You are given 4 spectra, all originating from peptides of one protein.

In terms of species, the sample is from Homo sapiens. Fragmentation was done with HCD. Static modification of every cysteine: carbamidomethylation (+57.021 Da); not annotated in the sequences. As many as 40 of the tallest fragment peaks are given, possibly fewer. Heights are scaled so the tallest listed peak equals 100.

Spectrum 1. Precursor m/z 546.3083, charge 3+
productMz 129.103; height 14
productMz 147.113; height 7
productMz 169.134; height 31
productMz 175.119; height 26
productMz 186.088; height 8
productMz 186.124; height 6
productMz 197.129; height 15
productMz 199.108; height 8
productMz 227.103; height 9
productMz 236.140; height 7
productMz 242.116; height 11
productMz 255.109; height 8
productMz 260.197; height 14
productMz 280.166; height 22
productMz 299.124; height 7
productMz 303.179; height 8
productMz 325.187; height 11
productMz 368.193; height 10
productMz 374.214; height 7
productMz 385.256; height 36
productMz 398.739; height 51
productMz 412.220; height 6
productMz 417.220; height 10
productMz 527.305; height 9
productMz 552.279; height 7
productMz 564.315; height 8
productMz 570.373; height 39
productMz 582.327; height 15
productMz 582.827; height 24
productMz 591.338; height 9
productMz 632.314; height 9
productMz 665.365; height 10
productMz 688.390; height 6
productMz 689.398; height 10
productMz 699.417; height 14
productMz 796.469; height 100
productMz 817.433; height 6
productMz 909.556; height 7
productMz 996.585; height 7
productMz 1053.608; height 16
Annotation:
175.119  y1 +R
385.256  y3 +PL
570.373  y5 +GK
699.417  y6 +E
796.469  y7 +P
398.739  y7^2
909.556  y8 +I
996.585  y9 +S
1053.608  y10 +G
527.305  y10^2
591.338  y11^2 +Q
689.398  y13^2 +PV
582.327  y11-H2O^2
582.827  y11-NH3^2
242.116  b3-H2O
169.134  int(PV-CO)
186.088  int(QG)
186.124  int(GK)
197.129  int(PV)
199.108  int(TP)
227.103  int(PE)
325.187  int(PVQ)
412.220  int(PEGK)
Rank 1: ASTPVQGSIPEGKPLR
Estimated probability: 99%

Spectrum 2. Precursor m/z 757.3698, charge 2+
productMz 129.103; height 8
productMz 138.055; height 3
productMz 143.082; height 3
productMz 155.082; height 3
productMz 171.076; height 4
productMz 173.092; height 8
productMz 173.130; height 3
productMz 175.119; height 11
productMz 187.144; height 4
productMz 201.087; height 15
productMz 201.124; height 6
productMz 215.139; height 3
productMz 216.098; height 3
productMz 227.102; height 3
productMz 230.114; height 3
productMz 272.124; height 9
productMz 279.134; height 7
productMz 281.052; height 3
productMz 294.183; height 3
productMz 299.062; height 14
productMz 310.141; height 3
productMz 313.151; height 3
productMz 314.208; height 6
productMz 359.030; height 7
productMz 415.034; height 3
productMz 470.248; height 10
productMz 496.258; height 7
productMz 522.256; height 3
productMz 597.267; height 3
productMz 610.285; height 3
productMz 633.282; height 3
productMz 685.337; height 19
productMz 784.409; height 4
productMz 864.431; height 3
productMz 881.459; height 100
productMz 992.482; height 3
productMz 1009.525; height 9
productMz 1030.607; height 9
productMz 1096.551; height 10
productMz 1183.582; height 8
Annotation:
175.119  y1 +R
470.248  y4 +SHA
685.337  y6 +SQ
784.409  y7 +V
881.459  y8 +P
1009.525  y9 +Q
1096.551  y10 +S
1183.582  y11 +S
143.082  b2 +AA
230.114  b3 +S
633.282  b7
864.431  y8-NH3
496.258  y9-H2O^2
313.151  b4-H2O
216.098  int(SQ)
Rank 1: AASTSSQPVSQSHAR
Estimated probability: 99%

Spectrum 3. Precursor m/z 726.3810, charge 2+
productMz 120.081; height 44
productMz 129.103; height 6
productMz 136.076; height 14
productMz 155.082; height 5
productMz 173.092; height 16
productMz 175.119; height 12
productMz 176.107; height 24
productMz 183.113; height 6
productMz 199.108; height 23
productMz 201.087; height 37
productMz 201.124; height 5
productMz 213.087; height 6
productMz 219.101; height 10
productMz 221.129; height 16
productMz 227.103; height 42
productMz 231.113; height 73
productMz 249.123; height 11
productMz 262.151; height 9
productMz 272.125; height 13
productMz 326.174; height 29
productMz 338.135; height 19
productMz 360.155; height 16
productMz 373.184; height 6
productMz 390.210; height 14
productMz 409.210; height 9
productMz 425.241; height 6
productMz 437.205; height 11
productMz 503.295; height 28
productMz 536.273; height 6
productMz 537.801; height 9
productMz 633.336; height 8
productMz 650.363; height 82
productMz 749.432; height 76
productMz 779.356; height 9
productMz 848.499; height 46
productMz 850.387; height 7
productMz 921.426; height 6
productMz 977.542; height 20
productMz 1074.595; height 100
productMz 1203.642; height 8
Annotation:
175.119  y1 +R
262.151  y2 +S
390.210  y3 +Q
503.295  y4 +L
650.363  y5 +F
749.432  y6 +V
848.499  y7 +V
977.542  y8 +E
1074.595  y9 +P
537.801  y9^2
1203.642  y10 +E
249.123  b2 +FT
373.184  y3-NH3
633.336  y5-NH3
231.113  b2-H2O
360.155  b3-H2O
221.129  a2
199.108  int(EP-CO)
227.103  int(EP)
326.174  int(PEV)
425.241  int(PEVV)
120.081  immonium F
Rank 1: FTEPEVVFLQSR
Estimated probability: 99%

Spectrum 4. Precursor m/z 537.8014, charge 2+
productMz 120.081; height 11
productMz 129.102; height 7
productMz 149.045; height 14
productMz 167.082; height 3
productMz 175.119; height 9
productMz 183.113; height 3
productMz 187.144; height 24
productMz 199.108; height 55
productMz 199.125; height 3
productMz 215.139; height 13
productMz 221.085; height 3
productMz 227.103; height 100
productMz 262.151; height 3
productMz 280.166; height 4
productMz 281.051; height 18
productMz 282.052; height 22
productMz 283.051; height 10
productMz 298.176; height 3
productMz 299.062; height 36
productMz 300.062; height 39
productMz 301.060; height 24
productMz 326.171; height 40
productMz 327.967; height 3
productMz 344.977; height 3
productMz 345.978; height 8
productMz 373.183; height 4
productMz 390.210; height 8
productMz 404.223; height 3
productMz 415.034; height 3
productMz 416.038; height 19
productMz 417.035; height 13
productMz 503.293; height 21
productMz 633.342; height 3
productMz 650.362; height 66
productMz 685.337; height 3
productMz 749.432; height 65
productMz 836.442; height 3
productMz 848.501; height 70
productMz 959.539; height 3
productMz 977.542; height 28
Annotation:
175.119  y1 +R
262.151  y2 +S
390.210  y3 +Q
503.293  y4 +L
650.362  y5 +F
749.432  y6 +V
848.501  y7 +V
977.542  y8 +E
227.103  b2 +PE
326.171  b3 +V
373.183  y3-NH3
633.342  y5-NH3
959.539  y8-H2O
199.108  a2
298.176  a3
120.081  immonium F
Rank 1: PEVVFLQSR
Estimated probability: 99%

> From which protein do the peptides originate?
Arf-GAP domain and FG repeat-containing protein 2 (AGFG2, O95081).

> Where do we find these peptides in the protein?
FTEPEVVFLQSR (91-102), PEVVFLQSR (94-102), ASTPVQGSIPEGKPLR (161-176), AASTSSQPVSQSHAR (189-203).

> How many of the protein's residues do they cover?
43 of 481 residues, which is 9%.